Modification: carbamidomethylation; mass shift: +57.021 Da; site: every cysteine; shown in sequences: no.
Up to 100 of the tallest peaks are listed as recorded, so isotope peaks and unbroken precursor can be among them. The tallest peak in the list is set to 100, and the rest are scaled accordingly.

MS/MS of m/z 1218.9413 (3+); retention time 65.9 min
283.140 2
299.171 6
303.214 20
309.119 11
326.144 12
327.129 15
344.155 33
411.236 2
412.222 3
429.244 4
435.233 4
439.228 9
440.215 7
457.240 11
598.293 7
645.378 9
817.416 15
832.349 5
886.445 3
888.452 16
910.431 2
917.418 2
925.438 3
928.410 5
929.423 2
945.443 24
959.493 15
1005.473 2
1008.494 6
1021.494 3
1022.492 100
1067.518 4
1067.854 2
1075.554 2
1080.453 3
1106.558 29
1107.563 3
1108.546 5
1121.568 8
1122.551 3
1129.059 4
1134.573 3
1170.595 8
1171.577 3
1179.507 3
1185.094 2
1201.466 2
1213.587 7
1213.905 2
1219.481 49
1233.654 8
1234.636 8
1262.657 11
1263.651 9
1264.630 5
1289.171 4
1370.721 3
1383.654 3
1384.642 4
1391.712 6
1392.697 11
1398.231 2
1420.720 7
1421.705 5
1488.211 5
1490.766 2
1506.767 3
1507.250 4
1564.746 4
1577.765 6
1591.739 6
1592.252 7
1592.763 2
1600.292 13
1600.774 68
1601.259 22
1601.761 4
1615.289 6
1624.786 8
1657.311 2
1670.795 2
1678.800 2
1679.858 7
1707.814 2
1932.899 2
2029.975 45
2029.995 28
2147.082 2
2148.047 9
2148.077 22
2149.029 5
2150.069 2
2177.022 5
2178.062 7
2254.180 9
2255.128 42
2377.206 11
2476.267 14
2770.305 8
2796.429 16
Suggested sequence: GQLETDSEGYVVTKPGTTLTSVEGVFAAGDVQDKR
Reliability: good
Modifications: none; Molecular formula: C157H252N42O58; Precursor mass error: -1.1 ppm; Explained intensity: 22%; Bond coverage: 16 of 34; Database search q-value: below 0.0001; From protein: Thioredoxin reductase (SMACR_01623, A0A8S9A557); Order taken from the database: G1-L3, E4-E8, G9-Y10, T13-K14, P15-T20, G24-V25, G29-D30, V31-D33, K34-R35
Assigned peaks: 299.171 (b3), 303.214 (y2), 645.378 (y5), 817.416 (y7), 888.452 (y8), 959.493 (y9), 1080.453 (b10), 1106.558 (y10), 1107.563 (y10 13C), 1179.507 (b11), 1262.657 (y12), 1263.651 (y12 13C), 1391.712 (y13), 1398.231 (y27²⁺), 1490.766 (y14), 1577.765 (y15), 1678.800 (y32²⁺), 2147.082 (b21-H2O), 2148.047 (b21-NH3), 2148.077 (y21), 2377.206 (y23), 2476.267 (y24)

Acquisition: The sample derives from Sordaria macrospora. Peptides were generated by digestion with trypsin.